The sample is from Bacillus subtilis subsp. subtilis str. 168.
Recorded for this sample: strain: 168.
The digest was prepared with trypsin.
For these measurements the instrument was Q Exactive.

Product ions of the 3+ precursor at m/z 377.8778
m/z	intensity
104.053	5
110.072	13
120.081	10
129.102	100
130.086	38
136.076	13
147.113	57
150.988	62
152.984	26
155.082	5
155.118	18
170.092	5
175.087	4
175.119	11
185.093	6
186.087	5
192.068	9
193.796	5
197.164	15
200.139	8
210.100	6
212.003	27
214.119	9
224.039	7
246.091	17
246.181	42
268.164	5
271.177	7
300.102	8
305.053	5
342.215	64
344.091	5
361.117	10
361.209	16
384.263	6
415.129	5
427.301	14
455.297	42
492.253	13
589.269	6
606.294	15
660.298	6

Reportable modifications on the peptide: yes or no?
No, none to report.

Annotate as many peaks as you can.
147.113: y_1 +K, 246.181: y_2 +V, 361.209: y_3 +D, 492.253: y_4 +M, 606.294: y_5 +N, 200.139: b_2 +KA, 271.177: b_3 +A, 342.215: b_4 +A, 455.297: b_5 +L, 129.102: y_1-H2O, 130.086: y_1-NH3, 589.269: y_5-NH3, 660.298: y_6-NH3, 427.301: a_5, 186.087: int(AN), 214.119: int(AAA), 246.091: int(NM), 361.117: int(NMD), 104.053: Imm-M

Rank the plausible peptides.
KAAALANMDVK 99%